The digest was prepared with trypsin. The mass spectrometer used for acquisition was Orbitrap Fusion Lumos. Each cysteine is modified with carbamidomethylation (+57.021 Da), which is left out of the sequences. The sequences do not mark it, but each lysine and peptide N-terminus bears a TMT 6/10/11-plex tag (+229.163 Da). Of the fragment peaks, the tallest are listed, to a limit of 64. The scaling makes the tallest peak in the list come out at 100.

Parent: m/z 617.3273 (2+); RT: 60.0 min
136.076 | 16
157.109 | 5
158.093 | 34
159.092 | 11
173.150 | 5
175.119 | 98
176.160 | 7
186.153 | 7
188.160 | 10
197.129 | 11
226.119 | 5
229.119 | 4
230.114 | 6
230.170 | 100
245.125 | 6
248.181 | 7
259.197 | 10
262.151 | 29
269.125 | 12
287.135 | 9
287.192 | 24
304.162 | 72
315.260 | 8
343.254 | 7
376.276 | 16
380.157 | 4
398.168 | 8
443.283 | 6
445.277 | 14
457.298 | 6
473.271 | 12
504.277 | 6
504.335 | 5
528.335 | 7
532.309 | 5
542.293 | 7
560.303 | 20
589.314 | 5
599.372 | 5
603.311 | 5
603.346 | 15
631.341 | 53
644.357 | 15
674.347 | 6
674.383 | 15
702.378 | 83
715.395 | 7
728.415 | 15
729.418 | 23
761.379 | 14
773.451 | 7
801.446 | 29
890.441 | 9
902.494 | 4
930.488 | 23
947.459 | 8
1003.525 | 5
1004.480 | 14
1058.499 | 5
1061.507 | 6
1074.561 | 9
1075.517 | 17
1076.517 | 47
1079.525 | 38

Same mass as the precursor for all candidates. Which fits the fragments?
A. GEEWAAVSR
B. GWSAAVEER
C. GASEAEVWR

GWSAAVEER, option B. Compare the matched b and y ions: 4 for A, 13 for B and 4 for C.

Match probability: 99%
Ions assigned: 157.109 y1-H2O; 158.093 y1-NH3; 159.092 imm(W); 175.119 y1; 229.119 int(VE); 230.114 int(SAA); 230.170 whole tag; 259.197 a1; 287.135 y2-NH3; 287.192 b1; 304.162 y2; 445.277 a2; 473.271 b2; 532.309 a3; 542.293 b3-H2O; 560.303 b3; 603.311 y5; 603.346 a4; 631.341 b4; 674.347 y6; 674.383 a5; 702.378 b5; 761.379 y7; 773.451 a6; 801.446 b6; 902.494 a7; 930.488 b7; 947.459 y8
Likely also present: INAAEIESR (2+, m/z 616.35): 262.151 y2; 457.298 b2; 504.277 y4; 528.335 b3; 599.372 b4; 728.415 b5